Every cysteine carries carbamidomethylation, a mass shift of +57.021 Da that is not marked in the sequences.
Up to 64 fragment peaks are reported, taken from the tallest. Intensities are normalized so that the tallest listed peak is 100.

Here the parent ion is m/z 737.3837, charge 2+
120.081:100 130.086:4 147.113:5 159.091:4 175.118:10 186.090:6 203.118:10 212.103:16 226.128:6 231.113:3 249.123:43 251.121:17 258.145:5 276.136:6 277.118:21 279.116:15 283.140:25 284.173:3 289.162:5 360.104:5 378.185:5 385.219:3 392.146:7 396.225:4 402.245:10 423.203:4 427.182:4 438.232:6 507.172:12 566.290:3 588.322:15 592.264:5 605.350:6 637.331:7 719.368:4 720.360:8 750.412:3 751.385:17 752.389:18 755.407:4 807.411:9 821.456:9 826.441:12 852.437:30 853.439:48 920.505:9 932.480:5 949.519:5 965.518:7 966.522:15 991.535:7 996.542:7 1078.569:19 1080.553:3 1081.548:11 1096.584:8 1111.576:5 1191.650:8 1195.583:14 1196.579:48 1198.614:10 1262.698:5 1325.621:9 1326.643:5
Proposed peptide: FMVFQALAQYQK (prob. 0.99)
Mods: none; Error: +2.9 ppm; Measured neutral mass: 1472.753 Da; Residues the ladder does not order: F1-M2, Y10-Q11
Explained peaks: 120.08 is imm(F); 251.12 is a2; 279.12 is b2; 821.46 is y7; 1096.58 is y9; 637.33 is y5; 438.23 is y3; 147.11 is y1; 258.15 is y2-NH3; 932.48 is y8-NH3; 378.19 is b3; 949.52 is y8; 130.09 is y1-NH3; 566.29 is y4; 750.41 is y6

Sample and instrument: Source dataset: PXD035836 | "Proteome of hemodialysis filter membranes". The sample comes from Homo sapiens. Experimental condition: material: hemodialysis membrane eluate; clinical group: end stage renal disease; treatment: hemodialysis; extract: chaotropic buffer elution; time: day 9; method: Orbitrap Exploris 480 with FAIMS. The sample was digested using trypsin. Dissociation method: HCD.